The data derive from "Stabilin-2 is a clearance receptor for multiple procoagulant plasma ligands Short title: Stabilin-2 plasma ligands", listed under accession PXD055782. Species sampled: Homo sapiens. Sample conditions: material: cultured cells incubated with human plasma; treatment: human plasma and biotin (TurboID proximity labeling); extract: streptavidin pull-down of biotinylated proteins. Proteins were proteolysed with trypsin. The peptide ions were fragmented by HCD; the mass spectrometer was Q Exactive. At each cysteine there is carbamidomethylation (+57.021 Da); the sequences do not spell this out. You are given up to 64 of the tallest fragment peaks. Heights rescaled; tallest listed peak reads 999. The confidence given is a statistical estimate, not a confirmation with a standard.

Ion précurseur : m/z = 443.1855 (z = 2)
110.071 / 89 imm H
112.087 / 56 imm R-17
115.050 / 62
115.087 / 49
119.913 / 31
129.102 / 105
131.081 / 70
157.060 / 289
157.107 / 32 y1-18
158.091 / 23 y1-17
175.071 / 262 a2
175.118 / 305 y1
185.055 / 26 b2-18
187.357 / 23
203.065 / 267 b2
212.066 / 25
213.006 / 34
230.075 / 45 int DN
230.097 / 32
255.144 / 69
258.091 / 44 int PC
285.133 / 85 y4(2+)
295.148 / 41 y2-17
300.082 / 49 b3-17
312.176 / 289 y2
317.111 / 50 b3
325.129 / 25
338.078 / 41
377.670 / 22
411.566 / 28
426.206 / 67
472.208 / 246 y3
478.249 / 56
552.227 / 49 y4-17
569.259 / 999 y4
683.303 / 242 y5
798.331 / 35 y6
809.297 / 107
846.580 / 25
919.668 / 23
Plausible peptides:
1. SDNPCHR | secure
Modifications: only the fixed ones | Mass error: +0.6 ppm | Bonds covered: 6 of 6 | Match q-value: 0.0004 | From protein: Stabilin-2 (STAB2, Q8WWQ8) | Residues: 328-334 | Protein's organism: Homo sapiens | Measured neutral mass: 884.356 Da | Order not fixed by the main ion series: none